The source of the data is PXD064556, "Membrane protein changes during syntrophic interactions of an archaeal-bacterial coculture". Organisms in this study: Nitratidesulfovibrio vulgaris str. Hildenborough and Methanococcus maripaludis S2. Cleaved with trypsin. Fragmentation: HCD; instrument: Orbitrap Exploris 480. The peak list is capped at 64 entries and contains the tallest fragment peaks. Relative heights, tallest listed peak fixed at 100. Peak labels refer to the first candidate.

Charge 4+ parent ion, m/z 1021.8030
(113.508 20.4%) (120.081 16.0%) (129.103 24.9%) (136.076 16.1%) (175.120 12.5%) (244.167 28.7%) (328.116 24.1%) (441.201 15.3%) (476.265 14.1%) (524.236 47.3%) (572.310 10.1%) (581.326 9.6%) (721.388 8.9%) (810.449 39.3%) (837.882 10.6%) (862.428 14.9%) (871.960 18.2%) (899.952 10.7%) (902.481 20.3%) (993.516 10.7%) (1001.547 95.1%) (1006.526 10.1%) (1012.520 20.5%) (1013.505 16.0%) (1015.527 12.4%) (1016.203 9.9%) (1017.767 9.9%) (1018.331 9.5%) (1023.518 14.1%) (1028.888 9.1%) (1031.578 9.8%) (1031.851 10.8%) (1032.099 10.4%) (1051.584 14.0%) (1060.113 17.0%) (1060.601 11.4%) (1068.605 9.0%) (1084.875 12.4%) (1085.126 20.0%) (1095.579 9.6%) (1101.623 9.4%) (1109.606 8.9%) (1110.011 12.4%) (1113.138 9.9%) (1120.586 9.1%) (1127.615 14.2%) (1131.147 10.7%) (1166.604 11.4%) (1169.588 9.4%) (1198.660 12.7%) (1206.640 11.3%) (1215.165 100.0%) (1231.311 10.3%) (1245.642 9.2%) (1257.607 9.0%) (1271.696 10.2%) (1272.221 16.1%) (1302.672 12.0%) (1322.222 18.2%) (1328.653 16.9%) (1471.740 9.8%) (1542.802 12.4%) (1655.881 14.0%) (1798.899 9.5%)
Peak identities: 175.120 (y1); 476.265 (y4); 1245.642 (y11); 1302.672 (y12); 1051.584 (y19++); 1215.165 (y22++); 810.449 (y22+++); 1271.696 (y23++); 1322.222 (y24++); 902.481 (b8); 1001.547 (b9); 1328.653 (b12); 721.388 (b13++); 1542.802 (b14); 1655.881 (b15); 1127.615 (b31+++); 1206.640 (y22-NH3++); 328.116 (internal-PDD); 441.201 (internal-PDDI); 120.081 (imm. F)
Top candidate: AFIERGDLVPDDITIPMVLETLKSKGANGWLLDGFPR
How sure: 90%
Theoretical neutral mass: 4083.1503 Da
Share of listed intensity explained: 45%
Bonds covered: 12 of 36
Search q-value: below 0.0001
Protein match: Adenylate kinase (adk, Q72AR0)
Organism: Nitratidesulfovibrio vulgaris
Measured neutral mass: 4083.183 Da
Order taken from the database: A1-L8, P10-D12, P16-V18, L19-K25, A27-L31, L32-D33, G34-P36